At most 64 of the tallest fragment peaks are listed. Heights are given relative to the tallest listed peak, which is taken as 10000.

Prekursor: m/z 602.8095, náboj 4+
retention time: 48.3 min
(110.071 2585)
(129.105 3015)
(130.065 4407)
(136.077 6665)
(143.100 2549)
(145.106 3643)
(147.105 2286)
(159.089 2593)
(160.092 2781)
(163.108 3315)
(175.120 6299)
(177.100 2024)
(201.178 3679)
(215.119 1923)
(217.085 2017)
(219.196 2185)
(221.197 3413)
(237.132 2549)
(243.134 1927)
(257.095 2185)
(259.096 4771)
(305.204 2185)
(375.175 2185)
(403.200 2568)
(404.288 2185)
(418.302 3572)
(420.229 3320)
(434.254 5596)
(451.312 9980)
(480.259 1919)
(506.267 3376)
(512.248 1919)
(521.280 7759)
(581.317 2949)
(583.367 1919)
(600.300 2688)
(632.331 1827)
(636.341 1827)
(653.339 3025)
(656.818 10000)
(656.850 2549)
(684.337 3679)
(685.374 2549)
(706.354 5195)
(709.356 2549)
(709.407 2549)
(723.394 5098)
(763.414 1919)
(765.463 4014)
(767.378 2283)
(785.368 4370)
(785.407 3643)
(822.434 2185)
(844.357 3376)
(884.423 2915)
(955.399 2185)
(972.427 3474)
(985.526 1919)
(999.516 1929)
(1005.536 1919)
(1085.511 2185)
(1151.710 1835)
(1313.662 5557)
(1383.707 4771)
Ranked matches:
1. WDRRDDQILNVLVTYTASSR 90%
Monoisotopic mass: 2407.2244 Da
Backbone bonds with an ion: 8 of 19
Order taken from the database: W1-D6, L9-N10, L12-V13, Y15-S19
Explained peaks: 136.077: imm Y; 159.089: imm W; 175.120: y1; 403.200: y4-NH3; 656.818: b10 2+; 684.337: y6; 706.354: b11 2+; 767.378: y7-H2O; 785.368: y7; 844.357: b6; 955.399: b7-NH3; 972.427: b7; 1085.511: b8

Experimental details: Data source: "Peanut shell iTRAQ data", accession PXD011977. Sample species: Arachis hypogaea. The sample: run type: fraction series; material: shell; extract: high-pH reversed-phase peptide fraction; itraq channels: mixed treatment conditions. Proteins were cut into peptides with trypsin. The mass spectrometer was TripleTOF 5600.